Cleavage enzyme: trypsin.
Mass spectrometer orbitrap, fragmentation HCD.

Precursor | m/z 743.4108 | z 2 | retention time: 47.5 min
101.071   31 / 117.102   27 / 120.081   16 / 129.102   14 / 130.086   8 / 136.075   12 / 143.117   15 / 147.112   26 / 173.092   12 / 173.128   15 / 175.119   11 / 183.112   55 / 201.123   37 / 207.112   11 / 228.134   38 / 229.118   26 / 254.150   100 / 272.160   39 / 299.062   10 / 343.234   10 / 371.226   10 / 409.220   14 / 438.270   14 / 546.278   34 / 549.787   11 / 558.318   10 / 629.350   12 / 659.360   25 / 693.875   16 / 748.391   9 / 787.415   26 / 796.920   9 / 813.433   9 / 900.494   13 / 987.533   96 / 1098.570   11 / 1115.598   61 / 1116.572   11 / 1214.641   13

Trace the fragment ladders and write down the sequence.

Taking the precursor at m/z 743.4108 with its charge of 2+, we get a neutral mass of 1484.807 Da.

y series from the C-terminal end, starting value H2O + H+ (19.018):
y1 175.119: +156.101 = R
y3 409.220: +234.101 = a gap that may be A + Y, or F + S, or H + P (this step gives no order)
y4 546.278: +137.058 = H
y5 659.360: +113.082 = L/I
y6 787.415: +128.055 = Q
y7 900.494: +113.079 = L/I
y8 987.533: +87.039 = S
y9 1115.598: +128.065 = Q
What remains between the final y ion and the whole peptide (MH+)? 370.22 = a gap, not read here

b ladder, read from the N-terminal end, beginning with a proton (1.007):
b2 201.123: +200.116 = a gap that may be L/I + S, or T + V (this step gives no order)
b3 272.160: +71.037 = A
b4 371.226: +99.066 = V

From these steps alone: (200.116 Da)AVQSLQLH(234.101 Da)R. L = Leu or Ile.

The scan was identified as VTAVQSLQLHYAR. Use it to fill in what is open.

200.116: VT, 200.116 by calculation
234.101: YA, 234.100 by calculation
The whole peptide comes to 1484.810 Da, against 1484.807 measured.

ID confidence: 99%
Identified fragments: 254.150 (b3-H2O), 987.533 (y8), 1115.598 (y9), 183.112 (b2-H2O), 272.160 (b3), 228.134 (int(VQ)), 201.123 (b2), 546.278 (y4), 101.071 (immonium Q), 787.415 (y6), 659.360 (y5), 693.875 (y12 2+), 173.128 (a2), 409.220 (y3), 900.494 (y7), 1214.641 (y10), 173.092 (int(TA)), 136.075 (immonium Y), 549.787 (y9-NH3 2+), 1098.570 (y9-NH3), 175.119 (y1), 343.234 (a4), 371.226 (b4)